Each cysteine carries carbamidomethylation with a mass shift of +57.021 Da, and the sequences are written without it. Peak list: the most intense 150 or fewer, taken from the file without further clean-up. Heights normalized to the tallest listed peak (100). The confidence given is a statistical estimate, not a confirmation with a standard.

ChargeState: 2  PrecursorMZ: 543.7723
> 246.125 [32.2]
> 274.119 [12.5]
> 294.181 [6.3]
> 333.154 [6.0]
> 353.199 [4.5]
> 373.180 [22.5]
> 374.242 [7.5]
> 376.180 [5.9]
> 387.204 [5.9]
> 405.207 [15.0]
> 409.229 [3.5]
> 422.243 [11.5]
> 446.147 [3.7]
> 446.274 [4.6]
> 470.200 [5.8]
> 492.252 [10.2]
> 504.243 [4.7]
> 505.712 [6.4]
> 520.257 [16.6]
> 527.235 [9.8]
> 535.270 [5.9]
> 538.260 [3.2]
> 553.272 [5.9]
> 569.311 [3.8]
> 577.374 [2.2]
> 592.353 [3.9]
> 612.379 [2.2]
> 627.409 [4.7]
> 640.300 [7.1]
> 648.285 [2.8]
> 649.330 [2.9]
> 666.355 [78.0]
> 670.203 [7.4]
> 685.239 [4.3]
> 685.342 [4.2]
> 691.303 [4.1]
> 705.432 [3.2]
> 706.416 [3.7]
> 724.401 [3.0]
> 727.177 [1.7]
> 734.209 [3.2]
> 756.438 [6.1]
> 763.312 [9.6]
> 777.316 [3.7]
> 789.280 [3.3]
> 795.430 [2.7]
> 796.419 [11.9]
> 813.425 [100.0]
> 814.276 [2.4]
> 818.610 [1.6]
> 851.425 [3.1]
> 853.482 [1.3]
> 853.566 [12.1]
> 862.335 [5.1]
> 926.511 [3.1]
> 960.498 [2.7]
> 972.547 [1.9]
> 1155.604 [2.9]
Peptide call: CIFPFQFK, 99%
Modifications: only the fixed ones; Elemental formula: C54H75N11O11S; Calculated mass: 1085.5368 Da; Matched intensity: 55%; Cleavages seen: 6 of 7; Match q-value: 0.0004; Protein: Binder of sperm protein homolog 2 (Bsph2, Q0Q236); Position in protein: 85-92; Organism: Mus musculus; Precursor neutral mass: 1085.530 Da; Order not shown by the fragments: F7-K8
Fragment annotation: [(294.181, "y2"), (422.243, "y3"), (569.311, "y4"), (666.355, "y5"), (813.425, "y6"), (926.511, "y7"), (274.119, "b2"), (405.207, "y3-NH3"), (649.330, "y5-NH3"), (246.125, "a2"), (535.270, "precursor-NH3++"), (520.257, "FPFQ internal")]

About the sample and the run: The sample was obtained from Mus musculus. Recorded for this sample: material: sperm from caudal epididymis; time: 8 weeks old; multiplexed genotypes: Tmem232 knockout and wild type. The enzyme used for digestion was trypsin. The experiment used timsTOF Pro as its mass spectrometer. Peaks come from MaxQuant's processed lists, in which most multiply charged fragments are given as 1+.